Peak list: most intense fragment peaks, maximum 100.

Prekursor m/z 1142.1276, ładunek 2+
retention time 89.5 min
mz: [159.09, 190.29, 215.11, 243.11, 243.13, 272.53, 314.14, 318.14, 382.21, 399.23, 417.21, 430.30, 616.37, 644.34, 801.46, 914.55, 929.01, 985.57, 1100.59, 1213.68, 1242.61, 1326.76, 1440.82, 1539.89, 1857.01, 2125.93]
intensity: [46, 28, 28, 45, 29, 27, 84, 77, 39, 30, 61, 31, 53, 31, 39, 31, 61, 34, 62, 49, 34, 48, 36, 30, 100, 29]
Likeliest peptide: ALNGAPGYVNLLDALNAWALVK (very likely)
Precursor mass error: -0.7 ppm
Cleavages seen: 11 of 21
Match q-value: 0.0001
Protein: MGS-like domain-containing protein (ASPBRDRAFT_44222, A0A1L9UI06)
Protein positions: 228-249
Order taken from the database: A1-A5, P6-Y8, N16-A17, A19-K22
What each peak is: 159.09 (Imm-W); 243.11 (int(NGA)); 318.14 (int(PGY)); 417.21 (int(PGYV)); 430.30 (y4); 616.37 (y5); 644.34 (int(PGYVNL)); 801.46 (y7); 914.55 (y8); 929.01 (y17++); 985.57 (y9); 1100.59 (y10); 1213.68 (y11); 1326.76 (y12); 1440.82 (y13); 1539.89 (y14); 1857.01 (y17)

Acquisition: Sampled organism(s): Aspergillus brasiliensis CBS 101740. Recorded for this sample: strain: CBS 101740; material: conidia; treatment: pulsed light; dose: 1.24 J/cm2. Digestion: trypsin. Spectra from Q Exactive HF.